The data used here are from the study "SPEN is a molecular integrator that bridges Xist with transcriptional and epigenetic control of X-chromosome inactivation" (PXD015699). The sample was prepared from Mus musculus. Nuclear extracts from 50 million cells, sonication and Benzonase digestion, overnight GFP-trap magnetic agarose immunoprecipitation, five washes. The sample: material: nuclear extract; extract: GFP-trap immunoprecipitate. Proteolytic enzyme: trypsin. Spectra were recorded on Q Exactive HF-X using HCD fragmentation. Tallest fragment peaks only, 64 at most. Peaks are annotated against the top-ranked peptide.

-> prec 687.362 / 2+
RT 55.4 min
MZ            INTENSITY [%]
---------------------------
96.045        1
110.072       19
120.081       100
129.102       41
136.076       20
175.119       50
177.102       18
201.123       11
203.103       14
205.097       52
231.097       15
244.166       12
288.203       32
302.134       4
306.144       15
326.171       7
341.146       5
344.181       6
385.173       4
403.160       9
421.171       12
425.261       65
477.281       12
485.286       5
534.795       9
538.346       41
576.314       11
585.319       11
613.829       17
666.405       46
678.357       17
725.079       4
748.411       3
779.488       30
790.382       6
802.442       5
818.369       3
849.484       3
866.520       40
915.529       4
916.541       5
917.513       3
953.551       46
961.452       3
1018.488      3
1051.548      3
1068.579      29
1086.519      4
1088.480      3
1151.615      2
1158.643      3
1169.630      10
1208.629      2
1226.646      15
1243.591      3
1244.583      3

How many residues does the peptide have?
12 residues.

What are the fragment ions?
y1 +R = 175.119, y2 +L = 288.203, y3 +H = 425.261, y4 +I = 538.346, y5 +Q = 666.405, y6 +L = 779.488, y7 +S = 866.520, y8 +S = 953.551, y8²⁺ = 477.281, y9 +D = 1068.579, y9²⁺ = 534.795, y10 +T = 1169.630, y10²⁺ = 585.319, y11 +G = 1226.646, y11²⁺ = 613.829, b2 +FG = 205.097, b3 +T = 306.144, b4 +D = 421.171, b10 = 1086.519, y9-NH3 = 1051.548, y10-H2O = 1151.615, y10-H2O²⁺ = 576.314, y11-H2O = 1208.629, b4-H2O = 403.160, b8-H2O = 818.369, a2 = 177.102, precursor-H2O²⁺ = 678.357, internal-SL = 201.123, Imm-H = 110.072, Imm-F = 120.081

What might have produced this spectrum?
1) FGTDSSLQIHLR [99%]